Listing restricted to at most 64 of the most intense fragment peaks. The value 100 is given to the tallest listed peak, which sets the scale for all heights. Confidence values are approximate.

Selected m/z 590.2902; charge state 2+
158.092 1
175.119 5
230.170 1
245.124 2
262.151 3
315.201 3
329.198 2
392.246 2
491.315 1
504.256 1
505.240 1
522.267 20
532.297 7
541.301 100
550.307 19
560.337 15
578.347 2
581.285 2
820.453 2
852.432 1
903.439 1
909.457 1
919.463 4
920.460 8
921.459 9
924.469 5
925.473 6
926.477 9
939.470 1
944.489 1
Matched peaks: 158.09 (y(1)-NH3); 175.12 (y(1)); 245.12 (y(2)-NH3); 262.15 (y(2)); 392.25 (b(1)); 491.32 (b(2)); 504.26 (y(4)-H2O); 505.24 (y(4)-NH3); 522.27 (y(4)); 541.30 (p-H3PO4²⁺); 560.34 (b(3)-H3PO4); 581.29 (p-H2O²⁺); 820.45 (b(5)-H3PO4)
Likeliest peptide: (tmtpro)-SVS(ph)PYSR
P(correct): 0.99
Modifications: a TMTpro tag on the N-terminus and phosphorylation on S3; Intensity explained: 66%; Neutral mass: 1178.566 Da; Residues whose order the peaks leave open: P4-Y5

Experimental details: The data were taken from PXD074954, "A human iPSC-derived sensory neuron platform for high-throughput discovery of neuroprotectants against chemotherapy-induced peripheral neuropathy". The sample originates from Homo sapiens. Experimental condition: run type: fraction series; extract: Fe-NTA phosphopeptide enrichment; fraction: 2. The proteins underwent trypsin digestion. Run on Orbitrap Ascend, fragmented with HCD.